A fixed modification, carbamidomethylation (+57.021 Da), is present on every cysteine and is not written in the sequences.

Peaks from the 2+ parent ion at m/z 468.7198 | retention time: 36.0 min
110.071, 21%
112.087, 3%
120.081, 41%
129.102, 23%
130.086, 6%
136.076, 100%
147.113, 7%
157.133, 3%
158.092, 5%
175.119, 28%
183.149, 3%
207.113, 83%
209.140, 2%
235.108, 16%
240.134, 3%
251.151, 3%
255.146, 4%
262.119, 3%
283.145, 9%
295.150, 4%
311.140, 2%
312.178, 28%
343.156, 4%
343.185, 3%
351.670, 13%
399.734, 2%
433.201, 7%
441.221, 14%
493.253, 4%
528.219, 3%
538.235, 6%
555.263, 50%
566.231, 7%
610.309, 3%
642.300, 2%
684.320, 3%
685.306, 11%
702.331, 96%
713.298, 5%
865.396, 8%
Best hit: AYFNEHR
Assignment confidence: 0.99
Monoisotopic mass: 935.4250 Da; Error: +0.1 ppm; Share of listed intensity explained: 87%; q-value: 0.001; Neutral mass: 935.425 Da; Peptide ends: one end was not made by the enzyme
Peaks accounted for: [(136.076, "Imm-Y"), (702.331, "y5"), (207.113, "a2"), (555.263, "y4"), (120.081, "Imm-F"), (175.119, "y1"), (312.178, "y2"), (110.071, "Imm-H"), (235.108, "b2"), (441.221, "y3"), (351.670, "y5++"), (685.306, "y5-NH3"), (283.145, "YF-CO internal"), (865.396, "y6"), (433.201, "y6++"), (538.235, "y4-NH3"), (158.092, "y1-NH3"), (295.150, "y2-NH3"), (343.156, "y5-NH3++"), (112.087, "Imm-R-NH3"), (262.119, "FN internal"), (684.320, "y5-H2O"), (528.219, "FNEH internal"), (311.140, "YF internal")]

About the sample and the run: The protein sample was treated with trypsin for digestion. MS instrument: Orbitrap Exploris 480 | fragmentation: HCD.